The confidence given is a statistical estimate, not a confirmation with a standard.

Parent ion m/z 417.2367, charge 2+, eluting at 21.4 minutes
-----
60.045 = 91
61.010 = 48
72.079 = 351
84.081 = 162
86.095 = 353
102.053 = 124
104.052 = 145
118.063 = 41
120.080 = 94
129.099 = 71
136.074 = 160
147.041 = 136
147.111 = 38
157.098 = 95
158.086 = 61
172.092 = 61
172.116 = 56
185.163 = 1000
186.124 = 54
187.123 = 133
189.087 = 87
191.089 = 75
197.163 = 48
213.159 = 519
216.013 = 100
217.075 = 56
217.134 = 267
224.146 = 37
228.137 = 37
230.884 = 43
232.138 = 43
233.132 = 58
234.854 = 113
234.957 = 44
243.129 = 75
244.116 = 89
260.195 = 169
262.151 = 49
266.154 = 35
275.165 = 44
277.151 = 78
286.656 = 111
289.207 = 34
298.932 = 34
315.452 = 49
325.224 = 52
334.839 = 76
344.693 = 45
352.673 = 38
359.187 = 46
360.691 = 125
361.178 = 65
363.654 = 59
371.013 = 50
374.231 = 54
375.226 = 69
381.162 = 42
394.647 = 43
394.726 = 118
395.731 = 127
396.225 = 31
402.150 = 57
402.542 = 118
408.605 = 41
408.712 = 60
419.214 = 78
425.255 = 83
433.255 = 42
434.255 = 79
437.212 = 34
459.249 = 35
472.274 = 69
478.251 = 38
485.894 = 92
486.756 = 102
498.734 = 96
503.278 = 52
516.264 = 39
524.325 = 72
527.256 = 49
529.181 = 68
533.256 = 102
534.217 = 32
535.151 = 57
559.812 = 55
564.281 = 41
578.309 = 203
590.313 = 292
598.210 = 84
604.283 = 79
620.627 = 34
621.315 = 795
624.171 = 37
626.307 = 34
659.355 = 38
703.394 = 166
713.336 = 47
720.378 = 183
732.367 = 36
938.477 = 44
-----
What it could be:
#1 LVGMK[Carbamyl]SR, probable, 90%
Mods: carbamylation on K5
Chemical formula: C34H64N12O10S
Calculated mass: 832.4589 Da
Intensity explained: 37%
Bond coverage: 6 of 6
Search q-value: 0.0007
Observed mass: 832.459 Da
Order not shown by the fragments: none
Marked peaks: a2 185.163 | y5 621.315 | b2 213.159 | imm L/I 86.095 | imm V 72.079 | y6 720.378 | imm M 104.052 | y6²⁺ 360.691 | imm S 60.045 | y5-NH3 604.283 | y2 262.151 | y3 433.255 | y4 564.281 | b6 659.355

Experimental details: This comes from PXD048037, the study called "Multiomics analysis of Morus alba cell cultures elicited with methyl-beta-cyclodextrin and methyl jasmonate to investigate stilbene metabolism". Sample from Morus alba. Lyophilized cells washed, phenol protein extraction, methanol/ammonium acetate precipitation, trypsin digestion, C18 cleanup; Agilent 1290 UHPLC with AdvanceBio Peptide mapping column, 3-40% ACN gradient, 6550 iFunnel Q-TOF, Auto MS/MS top 20, label-free. Recorded for this sample: material: suspension culture cells; extract: total protein, phenol extraction, tryptic digest. Proteolytic enzyme: trypsin. Peptides were fragmented with CID and the spectra were recorded on 6550 iFunnel Q-TOF LC/MS.